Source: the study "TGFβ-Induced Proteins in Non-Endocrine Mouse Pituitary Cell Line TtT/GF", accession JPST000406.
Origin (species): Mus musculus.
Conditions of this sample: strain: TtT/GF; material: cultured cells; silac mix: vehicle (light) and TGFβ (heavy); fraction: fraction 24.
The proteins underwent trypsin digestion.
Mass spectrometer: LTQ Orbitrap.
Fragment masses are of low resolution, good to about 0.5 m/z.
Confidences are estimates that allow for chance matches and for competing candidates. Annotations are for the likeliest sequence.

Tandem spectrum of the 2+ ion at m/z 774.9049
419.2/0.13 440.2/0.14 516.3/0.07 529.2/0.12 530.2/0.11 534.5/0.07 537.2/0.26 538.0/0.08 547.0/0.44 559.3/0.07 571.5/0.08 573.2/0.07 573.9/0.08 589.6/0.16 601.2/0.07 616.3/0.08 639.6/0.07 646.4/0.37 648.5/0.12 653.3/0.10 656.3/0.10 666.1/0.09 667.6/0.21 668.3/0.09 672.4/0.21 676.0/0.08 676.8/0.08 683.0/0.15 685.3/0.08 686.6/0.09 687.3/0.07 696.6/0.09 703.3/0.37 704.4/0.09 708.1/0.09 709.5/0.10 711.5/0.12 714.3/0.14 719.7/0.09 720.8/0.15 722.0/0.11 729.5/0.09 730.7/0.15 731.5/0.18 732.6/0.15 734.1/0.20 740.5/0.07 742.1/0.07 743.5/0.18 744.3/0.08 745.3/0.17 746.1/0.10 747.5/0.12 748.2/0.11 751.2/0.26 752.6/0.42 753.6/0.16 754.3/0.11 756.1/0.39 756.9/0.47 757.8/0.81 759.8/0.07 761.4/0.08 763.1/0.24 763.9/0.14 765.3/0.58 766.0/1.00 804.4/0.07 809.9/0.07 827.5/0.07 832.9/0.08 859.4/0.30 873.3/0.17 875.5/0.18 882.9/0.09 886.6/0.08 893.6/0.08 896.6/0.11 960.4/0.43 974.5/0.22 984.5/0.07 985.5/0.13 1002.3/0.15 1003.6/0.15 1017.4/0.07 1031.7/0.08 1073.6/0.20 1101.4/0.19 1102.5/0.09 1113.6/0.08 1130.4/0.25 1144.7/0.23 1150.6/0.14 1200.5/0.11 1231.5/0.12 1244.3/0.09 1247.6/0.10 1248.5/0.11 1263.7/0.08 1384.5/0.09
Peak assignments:
419.2  y4+
646.4  y6+
745.3  y7+
859.4  y8+
960.4  y9+
1073.6  y10+
537.2  y10++
1144.7  y11+
616.3  y12++
804.4  b8+
529.2  y5-H2O+
984.5  b10-H2O+
766.0  prec-H2O++
746.1  y7+ M+1
Putative peptide: GM[+15.9949]LSALTNVVQNTGK
Match probability: 0.99
Modifications: oxidation on M2 | Precursor error: -1.6 ppm | Cleavages seen: 8 of 14 | Neutral mass: 1547.795 Da | Residues whose order the peaks leave open: G1-L3, V10-Q11, N12-K15